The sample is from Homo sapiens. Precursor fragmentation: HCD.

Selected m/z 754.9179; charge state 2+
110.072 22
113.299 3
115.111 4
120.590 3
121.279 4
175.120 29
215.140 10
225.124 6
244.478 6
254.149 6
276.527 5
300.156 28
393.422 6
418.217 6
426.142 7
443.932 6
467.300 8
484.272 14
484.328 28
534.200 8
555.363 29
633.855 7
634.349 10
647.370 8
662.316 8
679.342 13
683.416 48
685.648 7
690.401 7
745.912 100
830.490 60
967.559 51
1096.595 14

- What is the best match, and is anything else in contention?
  {"ELGLEHFQAPLVR": "99%"}

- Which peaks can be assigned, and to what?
  H immonium = 110.072, y1 = 175.120, a2 = 215.140, b2-H2O = 225.124, b3 = 300.156, y4-NH3 = 467.300, y4 = 484.328, y5 = 555.363, y11 2+ = 633.855, b6 = 679.342, y6 = 683.416, y12 2+ = 690.401, parent-H2O 2+ = 745.912, y7 = 830.490, y8 = 967.559, y9 = 1096.595